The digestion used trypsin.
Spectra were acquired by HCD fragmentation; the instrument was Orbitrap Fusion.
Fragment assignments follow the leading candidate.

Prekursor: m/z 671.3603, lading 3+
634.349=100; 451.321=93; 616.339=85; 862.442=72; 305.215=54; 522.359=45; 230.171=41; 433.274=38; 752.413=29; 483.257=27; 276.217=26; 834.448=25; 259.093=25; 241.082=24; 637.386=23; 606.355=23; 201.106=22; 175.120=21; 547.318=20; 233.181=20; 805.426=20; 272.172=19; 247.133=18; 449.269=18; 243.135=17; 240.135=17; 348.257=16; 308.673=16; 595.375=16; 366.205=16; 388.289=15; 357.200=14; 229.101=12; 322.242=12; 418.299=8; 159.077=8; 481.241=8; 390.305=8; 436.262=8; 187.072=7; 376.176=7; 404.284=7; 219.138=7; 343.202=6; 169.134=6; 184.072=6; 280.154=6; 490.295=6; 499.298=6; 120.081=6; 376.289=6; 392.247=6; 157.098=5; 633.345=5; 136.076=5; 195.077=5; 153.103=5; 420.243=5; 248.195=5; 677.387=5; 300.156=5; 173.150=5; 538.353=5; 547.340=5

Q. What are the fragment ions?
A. {"157.098": "internal GV", "159.077": "internal EG-CO", "187.072": "internal EG", "201.106": "internal PM-CO", "229.101": "internal PM", "243.135": "internal IE", "300.156": "internal IEG", "305.215": "whole tag", "433.274": "b1", "451.321": "y1", "490.295": "b2", "522.359": "y2", "547.318": "b3", "606.355": "a4", "616.339": "b4-H2O", "634.349": "b4", "637.386": "y3", "752.413": "y4", "834.448": "y5-NH3", "862.442": "b6"}

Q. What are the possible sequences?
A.
#1 [TMTpro]-QGGSPMIEGVDDAK[TMTpro] (prob. 99%)

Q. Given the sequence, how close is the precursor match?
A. Computed m/z 671.3587, giving +2.4 ppm error.